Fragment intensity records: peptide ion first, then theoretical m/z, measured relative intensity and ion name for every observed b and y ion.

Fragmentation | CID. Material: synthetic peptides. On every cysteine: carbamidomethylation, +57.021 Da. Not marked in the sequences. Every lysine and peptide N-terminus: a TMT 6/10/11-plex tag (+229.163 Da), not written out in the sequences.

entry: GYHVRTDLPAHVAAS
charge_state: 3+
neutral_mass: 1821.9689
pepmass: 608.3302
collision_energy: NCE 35
mz: [484.2514, 529.7827, 569.3042, 586.3247, 587.3139, 652.3413, 670.3696, 738.8991, 765.4254, 788.4333]
i: [20, 47, 7, 50, 23, 3, 100, 80, 7, 20]
assignment: ["y5", "b7++", "y11++", "b8++", "b3", "y7", "b10++", "b11++", "y8", "b12++"]

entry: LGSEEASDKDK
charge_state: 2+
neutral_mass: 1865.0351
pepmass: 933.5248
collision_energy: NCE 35
mz: [343.2543, 376.2757, 400.2757, 487.3078, 491.3027, 625.8533, 688.3771, 690.3746, 733.8906, 745.3929, 762.4013, 816.4301, 848.5605, 903.4621, 1018.4890, 1375.7469, 1379.7418, 1466.7739, 1490.7739, 1523.7953]
i: [1, 10, 14, 2, 18, 2, 77, 6, 8, 3, 100, 3, 17, 34, 1, 36, 4, 19, 3, 89]
assignment: ["b1", "y1", "b2", "b3", "y2", "y7++", "b9++", "y8++", "y9++", "b5", "y10++", "b6", "y3", "b7", "b8", "b9", "y8", "y9", "b10", "y10"]

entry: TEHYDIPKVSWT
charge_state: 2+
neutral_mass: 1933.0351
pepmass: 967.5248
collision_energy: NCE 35
mz: [331.2179, 460.2605, 597.3194, 721.9058, 737.8983, 760.3827, 771.4401, 802.4196, 814.9561, 849.5032, 875.4097, 907.9957, 946.5559, 988.4937, 1059.6400, 1174.6670, 1337.7302, 1474.7892, 1603.8318]
i: [3, 14, 12, 26, 1, 10, 31, 1, 23, 3, 100, 29, 51, 24, 59, 14, 11, 11, 2]
assignment: ["b1", "b2", "b3", "b8++", "y10++", "b4", "b9++", "y11++", "b10++", "y5", "b5", "b11++", "y6", "b6", "y7", "y8", "y9", "y10", "y11"]

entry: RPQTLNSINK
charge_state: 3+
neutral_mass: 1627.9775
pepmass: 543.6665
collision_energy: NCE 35
mz: [193.6393, 306.1950, 345.7210, 356.7188, 376.2757, 386.2713, 402.7425, 413.2608, 483.3241, 490.3187, 509.8083, 513.7983, 570.3403, 603.4027, 611.3827, 622.3640, 627.3618, 690.4348, 712.4304, 804.4777, 825.5144, 917.5618, 939.5573, 1026.5894, 1139.6735]
i: [1, 1, 1, 8, 26, 8, 1, 16, 4, 100, 3, 64, 19, 29, 1, 5, 32, 71, 3, 18, 4, 4, 3, 4, 1]
assignment: ["b1++", "b3++", "y4++", "b4++", "y1", "b1", "y5++", "b5++", "b2", "y2", "y7++", "b7++", "b8++", "y3", "b3", "y9++", "b9++", "y4", "b4", "y5", "b5", "y6", "b6", "b7", "b8"]

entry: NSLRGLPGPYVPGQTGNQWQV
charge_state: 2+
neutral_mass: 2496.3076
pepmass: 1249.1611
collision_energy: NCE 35
mz: [431.2452, 544.3292, 642.8668, 674.3256, 692.4009, 700.4304, 740.9273, 757.4518, 769.4380, 832.3948, 833.4673, 870.5359, 883.9912, 912.5019, 960.4534, 967.5886, 969.5234, 977.5001, 1017.4749, 1024.6101, 1033.5526, 1077.5582, 1114.5276, 1121.6628, 1126.5923, 1190.6216, 1213.5961, 1284.7262, 1383.7946, 1473.7122, 1480.8474, 1530.7335, 1537.8688, 1627.7864, 1665.9274, 1740.8704, 1766.9751, 1797.8918, 1823.9966, 1938.0394]
i: [2, 2, 2, 1, 1, 7, 3, 6, 2, 4, 4, 40, 2, 2, 4, 4, 9, 2, 8, 15, 24, 6, 79, 4, 21, 51, 11, 13, 100, 3, 2, 2, 4, 30, 8, 2, 4, 2, 2, 2]
assignment: ["b2", "b3", "b10++", "y5", "b11++", "b4", "b12++", "b5", "b13++", "y7", "b14++", "b6", "b15++", "b16++", "y8", "b7", "b17++", "y18++", "y9", "b8", "b18++", "y20++", "y10", "b9", "b19++", "b20++", "y11", "b10", "b11", "y13", "b12", "y14", "b13", "y15", "b14", "y16", "b15", "y17", "b16", "b17"]

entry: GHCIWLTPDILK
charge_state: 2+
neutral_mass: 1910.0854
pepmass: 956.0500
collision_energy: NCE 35
mz: [287.1917, 376.2757, 424.2506, 489.3598, 498.7680, 514.8313, 549.2918, 584.2812, 602.4438, 655.3317, 697.3653, 711.8737, 717.4708, 812.9578, 814.5236, 883.4446, 915.5712, 996.5287, 1028.6553, 1097.5763, 1194.6292, 1214.7346, 1309.6560, 1327.8187, 1422.7401, 1487.8494, 1535.8242, 1624.9082]
i: [3, 29, 9, 16, 2, 1, 1, 32, 71, 2, 43, 1, 7, 3, 100, 49, 58, 52, 37, 37, 1, 50, 44, 14, 8, 9, 11, 2]
assignment: ["b1", "y1", "b2", "y2", "b6++", "y7++", "b7++", "b3", "y3", "b9++", "b4", "b10++", "y4", "y11++", "y5", "b5", "y6", "b6", "y7", "b7", "b8", "y8", "b9", "y9", "b10", "y10", "b11", "y11"]

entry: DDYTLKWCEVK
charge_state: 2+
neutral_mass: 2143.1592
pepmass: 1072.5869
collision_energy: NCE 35
mz: [345.1971, 376.2757, 460.2241, 475.3441, 597.8422, 604.3867, 623.2874, 654.3809, 710.9230, 724.3351, 761.4468, 764.4174, 770.8972, 835.4185, 837.4192, 842.9785, 884.9526, 900.4919, 950.4967, 1194.6770, 1307.7546, 1380.7563, 1420.8386, 1521.8864, 1540.7870, 1669.8296, 1684.9497, 1768.8981, 1799.9766]
i: [5, 17, 22, 13, 2, 7, 5, 4, 5, 9, 6, 18, 1, 10, 8, 100, 13, 100, 36, 29, 21, 14, 11, 10, 4, 18, 24, 21, 8]
assignment: ["b1", "y1", "b2", "y2", "b6++", "y3", "b3", "y6++", "y7++", "b4", "y8++", "y4", "b8++", "b9++", "b5", "y9++", "b10++", "y10++", "y5", "b6", "y6", "b7", "y7", "y8", "b8", "b9", "y9", "b10", "y10"]

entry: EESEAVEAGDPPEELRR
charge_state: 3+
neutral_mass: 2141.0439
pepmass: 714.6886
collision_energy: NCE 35
mz: [351.6983, 400.2247, 444.3041, 448.7511, 570.2938, 573.3467, 684.3493, 702.3893, 704.3300, 775.3671, 799.4421, 874.4355, 896.4948, 984.4734, 1003.4781, 1246.5636]
i: [1, 9, 1, 100, 2, 1, 5, 8, 3, 1, 2, 2, 1, 2, 3, 46]
assignment: ["y5++", "y6++", "y3", "y7++", "y10++", "y4", "y12++", "y5", "b4", "b5", "y6", "b6", "y7", "b16++", "b7", "b10"]